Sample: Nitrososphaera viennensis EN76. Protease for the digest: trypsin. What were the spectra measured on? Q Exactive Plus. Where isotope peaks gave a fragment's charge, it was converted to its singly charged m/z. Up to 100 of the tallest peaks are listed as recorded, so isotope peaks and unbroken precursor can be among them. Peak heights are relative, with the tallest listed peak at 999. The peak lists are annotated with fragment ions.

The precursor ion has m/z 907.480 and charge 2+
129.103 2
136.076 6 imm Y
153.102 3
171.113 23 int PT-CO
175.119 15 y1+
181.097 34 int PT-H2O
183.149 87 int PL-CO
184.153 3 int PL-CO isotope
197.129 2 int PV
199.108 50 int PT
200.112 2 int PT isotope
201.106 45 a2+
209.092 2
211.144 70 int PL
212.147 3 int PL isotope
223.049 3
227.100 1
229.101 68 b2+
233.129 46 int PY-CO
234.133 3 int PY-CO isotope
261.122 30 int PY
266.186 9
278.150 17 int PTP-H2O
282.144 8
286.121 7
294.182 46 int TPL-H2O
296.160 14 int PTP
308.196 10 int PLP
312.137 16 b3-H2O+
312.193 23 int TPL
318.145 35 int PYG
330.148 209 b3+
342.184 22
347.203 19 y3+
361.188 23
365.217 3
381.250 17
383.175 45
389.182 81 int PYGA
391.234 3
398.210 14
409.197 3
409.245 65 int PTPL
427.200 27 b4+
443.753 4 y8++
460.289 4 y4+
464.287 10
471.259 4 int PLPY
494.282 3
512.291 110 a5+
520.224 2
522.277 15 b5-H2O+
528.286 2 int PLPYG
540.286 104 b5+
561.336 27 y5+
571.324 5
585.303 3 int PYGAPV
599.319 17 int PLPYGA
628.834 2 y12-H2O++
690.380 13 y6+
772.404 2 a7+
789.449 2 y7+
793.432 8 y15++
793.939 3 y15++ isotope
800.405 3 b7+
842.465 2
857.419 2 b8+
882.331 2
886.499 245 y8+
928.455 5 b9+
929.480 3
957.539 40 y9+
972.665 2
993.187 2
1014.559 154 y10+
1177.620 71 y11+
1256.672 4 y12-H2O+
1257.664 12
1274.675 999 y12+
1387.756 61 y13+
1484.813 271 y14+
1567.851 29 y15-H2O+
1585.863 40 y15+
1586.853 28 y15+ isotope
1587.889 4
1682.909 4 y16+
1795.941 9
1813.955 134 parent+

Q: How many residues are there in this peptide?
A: A total of 17 residues.

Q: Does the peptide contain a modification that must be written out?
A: No modifications to list.

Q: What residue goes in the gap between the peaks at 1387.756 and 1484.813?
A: Gap of 97.057 observed, consistent with residue mass 97.053 for proline (P).

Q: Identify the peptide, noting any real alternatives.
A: MPTPLPYGAPVETIATR [very high]